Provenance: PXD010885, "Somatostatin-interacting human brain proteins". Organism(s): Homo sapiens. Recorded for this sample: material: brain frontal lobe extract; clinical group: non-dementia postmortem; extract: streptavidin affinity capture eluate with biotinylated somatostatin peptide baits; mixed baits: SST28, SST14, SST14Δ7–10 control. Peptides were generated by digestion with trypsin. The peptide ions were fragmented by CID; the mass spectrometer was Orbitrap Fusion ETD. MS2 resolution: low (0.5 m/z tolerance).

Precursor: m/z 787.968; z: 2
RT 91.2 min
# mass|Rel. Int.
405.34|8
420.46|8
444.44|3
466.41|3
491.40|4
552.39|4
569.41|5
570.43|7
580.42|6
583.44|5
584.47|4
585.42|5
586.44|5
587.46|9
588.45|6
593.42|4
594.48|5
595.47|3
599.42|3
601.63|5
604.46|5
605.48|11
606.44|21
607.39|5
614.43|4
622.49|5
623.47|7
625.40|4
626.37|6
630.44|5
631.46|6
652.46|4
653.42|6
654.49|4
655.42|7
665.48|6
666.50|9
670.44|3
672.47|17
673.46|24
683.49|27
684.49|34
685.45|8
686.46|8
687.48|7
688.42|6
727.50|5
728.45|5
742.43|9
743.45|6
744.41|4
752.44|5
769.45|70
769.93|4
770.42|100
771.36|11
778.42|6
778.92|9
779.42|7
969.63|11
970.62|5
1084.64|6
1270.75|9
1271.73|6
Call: (+304.21)-SVN(+0.98)ELIYK(+304.21) (40%)
Peak annotations:
491.40  b2
606.44  b3
607.39  b3 isotope
614.43  y2
727.50  y3
778.92  precursor-H2O^2+
969.63  y5
970.62  y5 isotope
1084.64  y6